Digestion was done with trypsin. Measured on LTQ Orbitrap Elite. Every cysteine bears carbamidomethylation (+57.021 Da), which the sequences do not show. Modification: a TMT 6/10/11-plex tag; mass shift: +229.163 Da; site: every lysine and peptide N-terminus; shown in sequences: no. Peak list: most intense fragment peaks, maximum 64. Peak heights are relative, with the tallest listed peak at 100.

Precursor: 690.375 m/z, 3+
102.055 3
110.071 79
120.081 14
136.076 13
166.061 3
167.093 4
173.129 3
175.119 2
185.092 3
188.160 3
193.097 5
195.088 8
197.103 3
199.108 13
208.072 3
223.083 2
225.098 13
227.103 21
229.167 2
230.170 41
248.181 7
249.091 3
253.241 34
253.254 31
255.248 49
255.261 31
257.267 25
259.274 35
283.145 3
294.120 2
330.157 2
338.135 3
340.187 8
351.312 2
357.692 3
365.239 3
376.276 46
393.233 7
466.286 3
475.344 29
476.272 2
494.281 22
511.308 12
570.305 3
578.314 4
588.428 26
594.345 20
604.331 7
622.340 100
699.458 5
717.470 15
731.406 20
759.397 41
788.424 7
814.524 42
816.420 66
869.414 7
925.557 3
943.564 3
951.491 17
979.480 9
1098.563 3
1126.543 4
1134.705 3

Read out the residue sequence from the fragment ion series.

Precursor neutral mass is 2068.103 Da (m/z 690.375, charge state 3+).

y series, C-terminal end first, starting from the mass of water plus a proton (19.018):
y1 376.276: +357.258 = K(+229.16)
y2 475.344: +99.068 = V
y3 588.428: +113.084 = L/I
y4 717.470: +129.042 = E
y5 814.524: +97.054 = P
y6 943.564: +129.040 = E
Remainder from the last y ion to MH+: 1125.55 = a gap that this step does not resolve

b series | from N-terminus | start H+ (1.007):
b1 393.233: +392.226 = Y with the terminal +229.16
b2 494.281: +101.048 = T
b3 622.340: +128.059 = Q
b4 759.397: +137.057 = H
b5 816.420: +57.023 = G
b6 979.480: +163.060 = Y
b7 1126.543: +147.063 = F

YTQHGYFEPELVK is the matched peptide, and its calculated mass is 2068.104 Da. These steps cannot tell L from I.

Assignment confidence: confident
Annotated peaks: 102.055 immonium E; 110.071 immonium H; 120.081 immonium F; 136.076 immonium Y; 167.093 internal-HG-CO; 195.088 internal-HG; 199.108 internal-EP-CO; 227.103 internal-EP; 230.170 whole tag; 340.187 internal-PEL; 365.239 a1; 376.276 y1; 393.233 b1; 466.286 a2; 475.344 y2; 476.272 b2-H2O; 494.281 b2; 588.428 y3; 594.345 a3; 604.331 b3-H2O; 622.340 b3; 699.458 y4-H2O; 717.470 y4; 731.406 a4; 759.397 b4; 788.424 y11++; 814.524 y5; 816.420 b5; 925.557 y6-H2O; 943.564 y6; 951.491 a6; 979.480 b6; 1098.563 a7; 1126.543 b7